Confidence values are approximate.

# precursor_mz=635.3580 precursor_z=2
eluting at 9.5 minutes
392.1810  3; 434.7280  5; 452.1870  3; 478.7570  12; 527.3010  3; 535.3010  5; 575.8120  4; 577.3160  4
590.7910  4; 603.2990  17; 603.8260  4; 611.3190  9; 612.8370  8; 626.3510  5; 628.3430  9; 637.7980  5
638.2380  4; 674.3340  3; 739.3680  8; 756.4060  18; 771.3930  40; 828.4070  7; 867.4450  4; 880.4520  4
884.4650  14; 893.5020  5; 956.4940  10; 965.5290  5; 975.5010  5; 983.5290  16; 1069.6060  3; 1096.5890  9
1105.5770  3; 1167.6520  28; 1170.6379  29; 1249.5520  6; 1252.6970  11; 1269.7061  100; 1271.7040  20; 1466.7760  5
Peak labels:
y(5) 603.30
y(6) 674.33
y(7) 771.39
y(8) 956.49
y(8)++ 478.76
y(9) 1069.61
y(9)++ 535.30
y(10) 1170.64
b(8) 893.50
y(10)-NH3++ 577.32
b(10)-H2O 1105.58
precursor-H2O++ 626.35
precursor 1269.71
Proposed peptide: VTIK(+57.02)PAPETEK
Conf.: medium
Next best: none
Neutral mass: 1268.701 Da

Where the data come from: The sample material stems from Homo sapiens. Proteolysis: trypsin. Data acquired on maXis.